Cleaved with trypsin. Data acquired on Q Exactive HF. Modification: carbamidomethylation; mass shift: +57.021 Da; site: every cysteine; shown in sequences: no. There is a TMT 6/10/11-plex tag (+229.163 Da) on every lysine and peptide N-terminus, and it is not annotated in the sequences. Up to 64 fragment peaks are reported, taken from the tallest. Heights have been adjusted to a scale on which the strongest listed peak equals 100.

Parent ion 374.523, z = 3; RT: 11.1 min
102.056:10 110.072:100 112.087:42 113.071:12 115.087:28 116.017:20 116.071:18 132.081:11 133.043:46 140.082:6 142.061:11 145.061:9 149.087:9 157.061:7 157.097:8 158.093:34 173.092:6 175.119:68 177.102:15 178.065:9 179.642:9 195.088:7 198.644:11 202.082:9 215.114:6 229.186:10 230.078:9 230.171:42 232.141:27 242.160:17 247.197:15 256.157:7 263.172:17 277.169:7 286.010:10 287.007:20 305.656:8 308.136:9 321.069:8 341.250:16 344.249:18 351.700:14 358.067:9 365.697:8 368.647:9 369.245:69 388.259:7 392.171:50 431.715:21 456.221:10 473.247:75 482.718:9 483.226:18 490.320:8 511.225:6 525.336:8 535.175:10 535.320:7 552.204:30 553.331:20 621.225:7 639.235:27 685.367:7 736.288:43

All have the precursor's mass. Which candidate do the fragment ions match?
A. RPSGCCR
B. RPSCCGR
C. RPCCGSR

B

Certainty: firm, 99%
Peak labels: 112.087 is immonium R-NH3, 133.043 is immonium C(cam), 158.093 is y1-NH3, 175.119 is y1, 215.114 is y2-NH3, 230.171 is tag ion, 232.141 is y2, 277.169 is b3-NH3++, 365.697 is b4++, 368.647 is y6++, 392.171 is y3, 535.175 is y4-NH3, 552.204 is y4, 553.331 is b3-NH3, 621.225 is y5-H2O, 639.235 is y5, 736.288 is y6